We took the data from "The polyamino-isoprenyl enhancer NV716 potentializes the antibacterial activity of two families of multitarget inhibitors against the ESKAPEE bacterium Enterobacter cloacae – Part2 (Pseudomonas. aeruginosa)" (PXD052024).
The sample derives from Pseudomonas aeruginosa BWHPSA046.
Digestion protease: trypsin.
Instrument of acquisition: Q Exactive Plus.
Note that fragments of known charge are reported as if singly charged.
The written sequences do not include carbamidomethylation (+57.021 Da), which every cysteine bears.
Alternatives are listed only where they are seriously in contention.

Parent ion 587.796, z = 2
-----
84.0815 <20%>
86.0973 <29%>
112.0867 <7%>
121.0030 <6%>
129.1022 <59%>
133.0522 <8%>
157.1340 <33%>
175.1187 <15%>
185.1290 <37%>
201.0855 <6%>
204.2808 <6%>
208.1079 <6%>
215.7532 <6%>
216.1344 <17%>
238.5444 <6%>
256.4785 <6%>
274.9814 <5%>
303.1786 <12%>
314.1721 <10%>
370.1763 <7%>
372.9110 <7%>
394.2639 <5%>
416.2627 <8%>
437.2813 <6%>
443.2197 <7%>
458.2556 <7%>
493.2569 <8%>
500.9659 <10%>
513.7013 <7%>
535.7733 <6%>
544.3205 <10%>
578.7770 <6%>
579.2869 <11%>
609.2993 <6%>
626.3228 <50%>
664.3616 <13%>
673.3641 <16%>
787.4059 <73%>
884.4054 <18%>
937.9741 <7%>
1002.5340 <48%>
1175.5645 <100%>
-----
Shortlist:
1. GDSKNEQLQR [confident, 99%]
Modified residues: none | Molecular formula: C46H79N17O19 | Cleavages seen: 8 of 9 | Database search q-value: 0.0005 | Taxon: Pseudomonas aeruginosa | Precursor neutral mass: 1173.577 Da | Stretches of unproven order: G1-D2
Fragment matches:
787.4059 → y6
1002.5340 → y8
86.0973 → L/I immonium
84.0815 → K-NH3 immonium
673.3641 → y5
175.1187 → y1
303.1786 → y2
579.2869 → precursor-NH3++
544.3205 → y4
493.2569 → y8-NH3++
416.2627 → y3
458.2556 → y7++
370.1763 → b4-H2O
112.0867 → R-NH3 immonium